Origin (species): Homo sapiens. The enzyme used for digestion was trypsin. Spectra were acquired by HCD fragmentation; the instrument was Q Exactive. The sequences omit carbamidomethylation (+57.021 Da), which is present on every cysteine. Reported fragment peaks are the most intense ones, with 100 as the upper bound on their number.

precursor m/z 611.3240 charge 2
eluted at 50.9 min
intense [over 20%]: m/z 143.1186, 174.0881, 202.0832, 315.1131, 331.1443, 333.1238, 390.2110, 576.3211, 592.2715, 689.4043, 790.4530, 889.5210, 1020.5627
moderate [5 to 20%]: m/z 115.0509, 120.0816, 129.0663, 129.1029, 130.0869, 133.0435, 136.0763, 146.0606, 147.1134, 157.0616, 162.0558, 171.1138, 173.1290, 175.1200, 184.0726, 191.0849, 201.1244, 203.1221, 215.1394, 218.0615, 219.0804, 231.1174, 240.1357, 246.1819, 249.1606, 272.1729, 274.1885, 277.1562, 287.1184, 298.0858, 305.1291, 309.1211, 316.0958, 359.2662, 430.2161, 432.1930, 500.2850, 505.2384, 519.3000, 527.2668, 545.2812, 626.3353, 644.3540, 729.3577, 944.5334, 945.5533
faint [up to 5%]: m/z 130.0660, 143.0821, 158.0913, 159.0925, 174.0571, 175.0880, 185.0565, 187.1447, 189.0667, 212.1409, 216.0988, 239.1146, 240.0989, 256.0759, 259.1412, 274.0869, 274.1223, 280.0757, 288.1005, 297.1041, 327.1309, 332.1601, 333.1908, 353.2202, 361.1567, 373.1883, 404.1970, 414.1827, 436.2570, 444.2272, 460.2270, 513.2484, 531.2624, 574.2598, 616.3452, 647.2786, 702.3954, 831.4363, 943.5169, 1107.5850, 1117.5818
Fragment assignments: 147.1134: y_1, 246.1819: y_2, 359.2662: y_3, 519.3000: y_4, 576.3211: y_5, 689.4043: y_6, 790.4530: y_7, 889.5210: y_8, 1020.5627: y_9, 1107.5850: y_10, 202.0832: b_2, 333.1238: b_3, 432.1930: b_4, 129.1029: y_1-18, 130.0869: y_1-17, 436.2570: y_8-18(2+), 184.0726: b_2-18, 185.0565: b_2-17, 315.1131: b_3-18, 316.0958: b_3-17, 414.1827: b_4-18, 174.0881: a_2, 305.1291: a_3, 404.1970: a_4, 143.1186: int(LG-28), 171.1138: int(LG), 173.1290: int(VT-28), 187.1447: int(TL-28), 191.0849: int(SM-28), 201.1244: int(VT), 203.1221: int(MV-28), 215.1394: int(TL), 218.0615: int(GC), 219.0804: int(SM), 231.1174: int(MV), 274.1223: int(CL), 331.1443: int(LGC), 430.2161: int(GCLV), 444.2272: int(LGCL), 133.0435: imm. C(cam)
Sequence: NSMVTLGCLVK, secure, 99%
Modifications: only the fixed ones
Precursor mass error: +6.3 ppm
Peptide ends: one end was not made by the enzyme
Residues whose order the peaks leave open: none